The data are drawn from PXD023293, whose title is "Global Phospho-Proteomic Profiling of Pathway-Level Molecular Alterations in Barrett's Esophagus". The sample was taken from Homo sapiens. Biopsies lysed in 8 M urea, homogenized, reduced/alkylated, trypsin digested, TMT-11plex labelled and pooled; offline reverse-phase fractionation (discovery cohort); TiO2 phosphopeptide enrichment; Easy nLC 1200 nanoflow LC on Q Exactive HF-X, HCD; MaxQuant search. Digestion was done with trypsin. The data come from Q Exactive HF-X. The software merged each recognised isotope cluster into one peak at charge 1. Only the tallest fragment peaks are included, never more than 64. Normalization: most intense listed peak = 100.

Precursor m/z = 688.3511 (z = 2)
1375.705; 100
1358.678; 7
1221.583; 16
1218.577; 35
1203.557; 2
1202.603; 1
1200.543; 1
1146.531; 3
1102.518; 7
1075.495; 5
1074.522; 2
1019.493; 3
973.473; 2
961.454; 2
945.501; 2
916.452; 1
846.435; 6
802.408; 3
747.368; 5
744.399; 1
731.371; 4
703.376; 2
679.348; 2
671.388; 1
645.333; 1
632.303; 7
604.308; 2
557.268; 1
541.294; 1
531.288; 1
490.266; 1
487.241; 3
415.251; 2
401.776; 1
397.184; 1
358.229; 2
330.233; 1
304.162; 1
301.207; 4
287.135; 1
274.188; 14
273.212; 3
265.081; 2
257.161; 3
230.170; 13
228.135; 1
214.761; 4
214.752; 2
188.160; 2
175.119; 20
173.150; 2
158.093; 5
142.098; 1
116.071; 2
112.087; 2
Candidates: {"[+229.1629]-ANGC[+57.0215]VANGEVR": "firm"}
PTMs: a TMT 6/10/11-plex tag on the N-terminus and carbamidomethylation on C4
Explained intensity: 65%
Bonds covered: 9 of 10
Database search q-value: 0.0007
From protein: Serine palmitoyltransferase 2 (SPTLC2, O15270)
Organism: Homo sapiens
Precursor neutral mass: 1374.688 Da
Order not shown by the fragments: G3-C4
What each peak is: {"y1": 175.119, "y2": 274.188, "y6": 645.333, "y7": 744.399, "y9": 961.454, "y10": 1075.495, "b1": 301.207, "b2": 415.251, "b4": 632.303, "b5": 731.371, "b6": 802.408, "b7": 916.452, "b8": 973.473, "b9": 1102.518, "y1-NH3": 158.093, "y2-NH3": 257.161, "y5-NH3": 557.268, "a1": 273.212, "a4": 604.308, "a5": 703.376, "a9": 1074.522, "precursor-H2O^2": 679.348, "precursor": 1375.705, "R-NH3 immonium": 112.087, "intact tag": 230.170}